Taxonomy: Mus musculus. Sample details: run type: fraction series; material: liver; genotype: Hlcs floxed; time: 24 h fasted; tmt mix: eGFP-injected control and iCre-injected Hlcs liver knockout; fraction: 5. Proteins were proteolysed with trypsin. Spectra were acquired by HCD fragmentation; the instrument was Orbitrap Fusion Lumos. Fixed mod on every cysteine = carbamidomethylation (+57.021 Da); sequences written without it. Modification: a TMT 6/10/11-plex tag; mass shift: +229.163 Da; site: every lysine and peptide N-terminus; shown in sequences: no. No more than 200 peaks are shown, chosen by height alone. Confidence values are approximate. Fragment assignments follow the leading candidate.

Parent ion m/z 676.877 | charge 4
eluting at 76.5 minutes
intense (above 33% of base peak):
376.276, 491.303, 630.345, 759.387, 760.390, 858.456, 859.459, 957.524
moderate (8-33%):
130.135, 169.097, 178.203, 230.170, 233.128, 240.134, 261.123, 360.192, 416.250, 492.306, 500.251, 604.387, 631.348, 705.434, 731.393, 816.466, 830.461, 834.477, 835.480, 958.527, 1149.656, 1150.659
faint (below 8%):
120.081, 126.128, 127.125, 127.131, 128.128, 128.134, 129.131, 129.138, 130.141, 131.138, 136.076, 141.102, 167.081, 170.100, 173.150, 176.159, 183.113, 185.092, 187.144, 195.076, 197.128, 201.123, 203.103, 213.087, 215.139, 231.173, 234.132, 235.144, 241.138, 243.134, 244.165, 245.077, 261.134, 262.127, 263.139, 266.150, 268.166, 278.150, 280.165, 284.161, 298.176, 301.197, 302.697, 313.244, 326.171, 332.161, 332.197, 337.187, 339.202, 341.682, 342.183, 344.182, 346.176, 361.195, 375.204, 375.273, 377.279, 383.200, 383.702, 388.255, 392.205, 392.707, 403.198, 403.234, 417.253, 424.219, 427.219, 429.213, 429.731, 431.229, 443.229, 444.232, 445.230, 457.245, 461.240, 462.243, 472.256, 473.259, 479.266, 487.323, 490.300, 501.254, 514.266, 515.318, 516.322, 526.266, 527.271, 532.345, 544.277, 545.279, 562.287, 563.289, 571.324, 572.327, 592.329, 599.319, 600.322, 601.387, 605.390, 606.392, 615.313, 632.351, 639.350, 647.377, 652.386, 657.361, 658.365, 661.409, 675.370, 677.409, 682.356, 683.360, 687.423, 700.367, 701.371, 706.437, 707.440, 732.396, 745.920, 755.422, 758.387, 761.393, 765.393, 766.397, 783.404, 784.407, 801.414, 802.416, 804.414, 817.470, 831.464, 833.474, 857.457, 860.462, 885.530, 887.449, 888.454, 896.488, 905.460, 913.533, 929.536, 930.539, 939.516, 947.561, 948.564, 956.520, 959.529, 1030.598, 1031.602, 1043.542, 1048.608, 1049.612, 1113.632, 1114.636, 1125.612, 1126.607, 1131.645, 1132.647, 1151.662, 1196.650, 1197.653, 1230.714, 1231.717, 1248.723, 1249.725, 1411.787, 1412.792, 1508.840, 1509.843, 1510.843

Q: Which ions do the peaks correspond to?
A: reporter at 126.128 | reporter at 127.125 | reporter at 127.131 | reporter at 128.128 | reporter at 128.134 | reporter at 129.131 | reporter at 129.138 | reporter at 130.135 | reporter at 130.141 | reporter at 131.138 | immonium Y at 136.076 | PA-CO internal at 141.102 | PA internal at 169.097 | PA internal isotope at 170.100 | VT-H2O internal at 183.113 | TT-H2O internal at 185.092 | TL-CO internal at 187.144 | VP internal at 197.128 | VT internal at 201.123 | TT internal at 203.103 | TL internal at 215.139 | intact tag at 230.170 | intact tag isotope at 231.173 | PY-CO internal at 233.128 | PY-CO internal isotope at 234.132 | YV-CO internal at 235.144 | PAA internal at 240.134 | PAA internal isotope at 241.138 | LE internal at 243.134 | DE internal at 245.077 | PY internal at 261.123 | PY internal isotope at 262.127 | YV internal at 263.139 | VPA internal at 268.166 | y3++ at 302.697 | TLE-H2O internal at 326.171 | APY internal at 332.161 | PAAP internal at 337.187 | VPAA internal at 339.202 | TLE internal at 344.182 | PYV internal at 360.192 | PYV internal isotope at 361.195 | y1 at 376.276 | y1 isotope at 377.279 | a1 at 388.255 | AAPY internal at 403.198 | b1 at 416.250 | b1 isotope at 417.253 | APYV internal at 431.229 | TTLE internal at 445.230 | PYVT internal at 461.240 | PYVT internal isotope at 462.243 | a2 at 487.323 | y2 at 491.303 | y2 isotope at 492.306 | PAAPY internal at 500.251 | PAAPY internal isotope at 501.254 | b2 at 515.318 | b2 isotope at 516.322 | PYVTT internal at 562.287 | PYVTT internal isotope at 563.289 | PAAPYV internal at 599.319 | PAAPYV internal isotope at 600.322 | y3 at 604.387 | y3 isotope at 605.390 | y3 2nd isotope at 606.392 | b3 at 630.345 | b3 isotope at 631.348 | b3 2nd isotope at 632.351 | PYVTTL internal at 675.370 | y4-H2O at 687.423 | y4 at 705.434 | y4 isotope at 706.437 | y4 2nd isotope at 707.440 | a4 at 731.393 | a4 isotope at 732.396 | y11-H2O++ at 745.920 | b4 at 759.387 | b4 isotope at 760.390 | b4 2nd isotope at 761.393 | y5-H2O at 816.466 | y5-H2O isotope at 817.470 | a5 at 830.461 | a5 isotope at 831.464 | y5 at 834.477 | y5 isotope at 835.480 | b5 at 858.456 | b5 isotope at 859.459 | b5 2nd isotope at 860.462 | a6 at 929.536 | a6 isotope at 930.539 | b6-H2O at 939.516 | y6 at 947.561 | y6 isotope at 948.564 | b6 at 957.524 | b6 isotope at 958.527 | b6 2nd isotope at 959.529 | y7-H2O at 1030.598 | y7-H2O isotope at 1031.602 | y7 at 1048.608 | y7 isotope at 1049.612 | b8 at 1125.612 | b8 isotope at 1126.607 | y8-H2O at 1131.645 | y8-H2O isotope at 1132.647 | y8 at 1149.656 | y8 isotope at 1150.659 | y8 2nd isotope at 1151.662 | b9 at 1196.650 | b9 isotope at 1197.653 | y9-H2O at 1230.714 | y9-H2O isotope at 1231.717 | y9 at 1248.723 | y9 isotope at 1249.725 | y10 at 1411.787 | y10 isotope at 1412.792 | y11 at 1508.840 | y11 isotope at 1509.843 | y11 2nd isotope at 1510.843

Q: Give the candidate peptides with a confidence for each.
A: WVDEVVPAAPYVTTLETLDK
Reliability: very high